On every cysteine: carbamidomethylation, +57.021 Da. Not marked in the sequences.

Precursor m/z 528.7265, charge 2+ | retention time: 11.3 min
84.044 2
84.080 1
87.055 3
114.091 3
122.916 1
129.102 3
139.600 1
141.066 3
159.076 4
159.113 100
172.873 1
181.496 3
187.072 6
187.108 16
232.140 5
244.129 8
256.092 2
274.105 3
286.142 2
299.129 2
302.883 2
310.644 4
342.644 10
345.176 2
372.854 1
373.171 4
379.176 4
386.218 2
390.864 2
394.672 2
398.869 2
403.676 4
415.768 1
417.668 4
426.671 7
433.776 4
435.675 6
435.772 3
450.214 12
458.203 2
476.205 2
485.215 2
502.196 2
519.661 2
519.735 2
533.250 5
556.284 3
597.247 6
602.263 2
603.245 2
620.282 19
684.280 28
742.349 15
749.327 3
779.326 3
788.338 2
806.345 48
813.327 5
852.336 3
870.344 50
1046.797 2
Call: SVGESM[Oxidation]AM[Oxidation]GR (prob. 99%)
Modifications: oxidation on M6 and oxidation on M8; Elemental formula: C39H69N13O17S2; Calculated monoisotopic mass: 1055.4376 Da; Precursor mass error: +0.8 ppm; Matched intensity: 82%; Backbone bonds with an ion: 8 of 9; Species: Pisum sativum; Measured neutral mass: 1055.438 Da; Order taken from the database: G9-R10
Assignments:
  232.140 y2+
  379.176 y3+
  450.214 y4+
  597.247 y5+
  299.129 y5++
  684.280 y6+
  342.644 y6++
  813.327 y7+
  870.344 y8+
  435.675 y8++
  485.215 y9++
  187.108 b2+
  244.129 b3+
  373.171 b4+
  533.250 y5-CH4SO+
  620.282 y6-CH4SO+
  310.644 y6-CH4SO++
  749.327 y7-CH4SO+
  806.345 y8-CH4SO+
  852.336 y8-H2O+
  403.676 y8-CH4SO++
  426.671 y8-H2O++
  476.205 y9-H2O++
  159.113 a2+
  345.176 a4+
  159.076 internal GE-CO
  187.072 internal GE
  256.092 internal GES-H2O
  274.105 internal GES
  286.142 internal VGE
  84.044 imm. E-H2O

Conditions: Source organism: Lathyrus oleraceus. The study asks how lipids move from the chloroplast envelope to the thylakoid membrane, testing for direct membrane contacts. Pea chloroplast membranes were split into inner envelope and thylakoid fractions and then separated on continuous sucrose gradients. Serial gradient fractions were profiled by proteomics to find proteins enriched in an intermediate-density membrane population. Experimental condition: material: chloroplast membrane fraction; extract: sucrose gradient membrane fraction, in-gel tryptic digest. The digesting enzyme was trypsin. The mass spectrometer was Orbitrap Eclipse.